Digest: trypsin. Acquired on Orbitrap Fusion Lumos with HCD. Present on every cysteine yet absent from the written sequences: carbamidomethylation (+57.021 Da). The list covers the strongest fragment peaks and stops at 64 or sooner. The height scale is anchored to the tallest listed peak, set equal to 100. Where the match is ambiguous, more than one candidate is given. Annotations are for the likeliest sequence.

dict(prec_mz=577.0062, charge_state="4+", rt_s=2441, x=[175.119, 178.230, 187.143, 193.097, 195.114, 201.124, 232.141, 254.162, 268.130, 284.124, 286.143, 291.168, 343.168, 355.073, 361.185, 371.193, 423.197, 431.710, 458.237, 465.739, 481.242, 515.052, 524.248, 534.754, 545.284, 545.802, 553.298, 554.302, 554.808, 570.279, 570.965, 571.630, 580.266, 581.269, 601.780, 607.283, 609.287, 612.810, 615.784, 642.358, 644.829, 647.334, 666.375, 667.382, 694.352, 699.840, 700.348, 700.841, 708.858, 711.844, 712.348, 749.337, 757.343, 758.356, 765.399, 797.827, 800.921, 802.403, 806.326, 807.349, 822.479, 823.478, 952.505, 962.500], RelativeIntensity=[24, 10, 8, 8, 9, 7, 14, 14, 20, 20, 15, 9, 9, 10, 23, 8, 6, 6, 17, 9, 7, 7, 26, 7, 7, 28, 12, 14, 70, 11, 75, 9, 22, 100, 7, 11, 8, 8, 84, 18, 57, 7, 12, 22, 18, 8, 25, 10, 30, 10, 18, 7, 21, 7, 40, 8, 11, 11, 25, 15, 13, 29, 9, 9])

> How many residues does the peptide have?
Number of residues: 19.

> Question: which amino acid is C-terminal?
Arginine (R)

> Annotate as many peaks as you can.
y(1) = 175.119 | y(2) = 232.141 | y(3) = 361.185 | y(4) = 524.248 | y(5) = 581.269 | y(6) = 694.352 | b(2) = 254.162 | b(6) = 802.403 | b(7)^2 = 465.739 | b(13)^2 = 806.326 | y(3)-H2O = 343.168 | y(8)-H2O^2 = 431.710 | b(5)-H2O = 647.334 | b(9)-H3PO4^2 = 580.266 | b(10)-H3PO4^2 = 615.784 | b(13)-H3PO4^2 = 757.343 | b(13)-NH3^2 = 797.827 | internal-PAD = 284.124 | internal-DLG = 286.143

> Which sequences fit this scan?
RPWPQHQCS(ph)APADLGYEGR
Reliability: firm
Could also be: -

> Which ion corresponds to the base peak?
That peak, m/z 581.269, is y(5): the last 5 residues (GYEGR), charge 1+.

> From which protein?
Protein phosphatase 1E (Ppm1e, Q80TL0), residues 524 to 542.